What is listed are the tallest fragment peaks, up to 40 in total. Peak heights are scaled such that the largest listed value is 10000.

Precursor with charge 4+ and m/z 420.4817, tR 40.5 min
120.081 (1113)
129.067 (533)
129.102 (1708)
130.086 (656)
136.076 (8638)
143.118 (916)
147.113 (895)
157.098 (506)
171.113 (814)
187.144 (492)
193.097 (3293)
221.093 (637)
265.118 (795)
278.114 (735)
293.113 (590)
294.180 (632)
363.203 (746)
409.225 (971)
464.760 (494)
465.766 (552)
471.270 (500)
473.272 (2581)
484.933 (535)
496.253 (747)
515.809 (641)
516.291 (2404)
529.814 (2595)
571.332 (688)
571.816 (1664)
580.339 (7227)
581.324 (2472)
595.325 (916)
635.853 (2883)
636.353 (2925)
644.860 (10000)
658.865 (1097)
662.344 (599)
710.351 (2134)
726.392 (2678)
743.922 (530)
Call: LGGYETITARRQWK (confident, 99%)
Explained intensity: 72%; Backbone bonds with an ion: 7 of 13; Source protein: AT-rich interactive domain-containing protein 5B (ARID5B, Q14865); Residues: 362-375; Taxon: Homo sapiens; Measured neutral mass: 1677.898 Da; Order not shown by the fragments: L1-G2, T8-W13
Annotated peaks:
| m/z | ion |
|---|---|
| 147.113 | y1+ |
| 473.272 | y7++ |
| 529.814 | y8++ |
| 580.339 | y9++ |
| 644.860 | y10++ |
| 726.392 | y11++ |
| 171.113 | b2+ |
| 129.102 | y1-H2O+ |
| 130.086 | y1-NH3+ |
| 464.760 | y7-NH3++ |
| 571.332 | y9-H2O++ |
| 635.853 | y10-H2O++ |
| 143.118 | a2+ |
| 193.097 | GY-CO internal |
| 221.093 | GY internal |
| 265.118 | YE-CO internal |
| 278.114 | GGY internal |
| 293.113 | YE internal |
| 136.076 | Y immonium |
| 636.353 | y10-H2O++ 13C |

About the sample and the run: The sample material stems from Homo sapiens. Sample conditions: strain: U2OS; treatment: untreated; time: 0 h; extract: His10-SUMO-2 conjugate purification (denaturing). Proteins were cut into peptides with trypsin. The spectra were recorded with HCD fragmentation.